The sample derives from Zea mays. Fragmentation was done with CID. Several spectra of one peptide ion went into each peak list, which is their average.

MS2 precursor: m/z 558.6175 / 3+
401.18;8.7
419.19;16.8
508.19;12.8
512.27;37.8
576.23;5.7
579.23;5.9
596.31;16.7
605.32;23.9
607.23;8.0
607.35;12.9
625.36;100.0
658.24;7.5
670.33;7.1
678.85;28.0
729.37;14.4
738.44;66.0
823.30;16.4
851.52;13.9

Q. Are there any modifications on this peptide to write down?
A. None.

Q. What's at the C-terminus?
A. Lysine, written K.

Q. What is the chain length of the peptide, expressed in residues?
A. 14 residues in total.

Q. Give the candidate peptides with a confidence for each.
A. ESTFENDLLLEVHK - 99%

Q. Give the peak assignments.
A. 512.27: y4, 605.32: y10++, 607.35: y5-H2O, 625.36: y5, 670.33: y11-NH3++, 678.85: y11++, 729.37: y12++, 738.44: y6, 823.30: b7, 851.52: y7

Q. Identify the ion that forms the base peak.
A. That's y5 at m/z 625.36, in other words the last 5 residues (LEVHK), charge 1+.

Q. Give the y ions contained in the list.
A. y4, y5, y6, y7, y10, y11 and y12.

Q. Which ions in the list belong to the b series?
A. b7.